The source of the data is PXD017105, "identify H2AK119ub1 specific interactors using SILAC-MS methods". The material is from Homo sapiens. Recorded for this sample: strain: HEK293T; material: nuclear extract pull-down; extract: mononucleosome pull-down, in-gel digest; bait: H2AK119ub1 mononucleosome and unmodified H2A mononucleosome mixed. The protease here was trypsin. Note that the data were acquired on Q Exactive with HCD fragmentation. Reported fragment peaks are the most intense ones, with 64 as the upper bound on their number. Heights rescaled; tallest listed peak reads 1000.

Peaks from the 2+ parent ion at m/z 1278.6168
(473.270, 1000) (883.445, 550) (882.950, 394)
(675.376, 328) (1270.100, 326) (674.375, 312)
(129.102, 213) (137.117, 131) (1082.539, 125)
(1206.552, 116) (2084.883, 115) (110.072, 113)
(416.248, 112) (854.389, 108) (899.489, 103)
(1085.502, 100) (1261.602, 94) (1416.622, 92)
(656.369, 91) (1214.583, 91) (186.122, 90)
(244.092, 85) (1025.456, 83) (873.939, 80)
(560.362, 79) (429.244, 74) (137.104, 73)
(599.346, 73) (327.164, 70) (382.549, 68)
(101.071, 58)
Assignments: imm Q 101.071 | imm H 110.072 | y1-H2O 129.102 | GPTA internal 327.164 | y4 416.248 | y5 473.270 | b5 599.346 | b8 899.489 | y9 1025.456 | prec-NH3 2+ 1270.100
Best candidate: KKDQVTAQEIFQDNH(cam)EDGPTAK (long shot); alternatively KKDQVTAQEIFQDNHED(cam)GPTAK (long shot); alternatively KKDQVTAQEIFQDNHE(cam)DGPTAK (long shot)
The peaks do not settle the modification site.
Measured neutral mass: 2555.219 Da